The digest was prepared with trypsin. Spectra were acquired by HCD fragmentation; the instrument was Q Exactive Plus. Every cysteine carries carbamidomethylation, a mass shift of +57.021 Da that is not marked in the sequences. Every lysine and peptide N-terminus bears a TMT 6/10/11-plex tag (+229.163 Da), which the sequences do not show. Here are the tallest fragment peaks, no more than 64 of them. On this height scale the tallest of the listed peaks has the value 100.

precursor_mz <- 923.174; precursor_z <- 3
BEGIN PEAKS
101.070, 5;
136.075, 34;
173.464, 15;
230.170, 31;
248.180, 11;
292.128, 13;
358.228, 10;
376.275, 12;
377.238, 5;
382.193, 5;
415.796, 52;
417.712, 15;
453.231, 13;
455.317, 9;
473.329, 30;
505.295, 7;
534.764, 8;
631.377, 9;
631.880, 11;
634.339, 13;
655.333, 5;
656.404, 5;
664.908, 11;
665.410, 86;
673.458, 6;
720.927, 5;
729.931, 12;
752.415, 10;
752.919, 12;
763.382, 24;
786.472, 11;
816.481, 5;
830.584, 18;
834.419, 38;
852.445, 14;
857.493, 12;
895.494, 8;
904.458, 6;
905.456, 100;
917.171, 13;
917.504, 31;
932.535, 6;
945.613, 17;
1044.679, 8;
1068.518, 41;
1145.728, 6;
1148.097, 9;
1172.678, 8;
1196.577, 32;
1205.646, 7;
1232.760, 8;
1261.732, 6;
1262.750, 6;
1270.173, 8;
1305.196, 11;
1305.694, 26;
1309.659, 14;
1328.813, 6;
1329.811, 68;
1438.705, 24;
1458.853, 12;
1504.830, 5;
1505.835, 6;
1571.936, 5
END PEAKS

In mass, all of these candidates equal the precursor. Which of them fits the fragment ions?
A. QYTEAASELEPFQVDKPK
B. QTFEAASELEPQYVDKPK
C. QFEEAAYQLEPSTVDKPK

The answer is C. b and y ions with a match: 9 for A, 9 for B and 26 for C.

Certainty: 99%
Annotated peaks: {"b6": 905.46, "y8²⁺": 665.41, "y8": 1329.81, "y3²⁺": 415.80, "b7": 1068.52, "b5": 834.42, "imm. Y": 136.08, "b8": 1196.58, "precursor-NH3³⁺": 917.50, "intact tag": 230.17, "y2": 473.33, "b10": 1438.71, "b4": 763.38, "y3": 830.58, "y4": 945.61, "b9": 1309.66, "int(YQ)": 292.13, "b3": 634.34, "precursor-H2O³⁺": 917.17, "int(PSTVDK)": 857.49, "y9": 1458.85, "y9²⁺": 729.93, "y1": 376.28, "y10²⁺": 786.47, "b1": 358.23, "y2-H2O": 455.32, "b16²⁺": 1148.10, "y5": 1044.68, "y7": 1232.76, "y17²⁺": 1205.65, "b2": 505.30, "y6": 1145.73, "y10": 1571.94, "y8-H2O²⁺": 656.40, "imm. Q": 101.07, "y9-H2O²⁺": 720.93}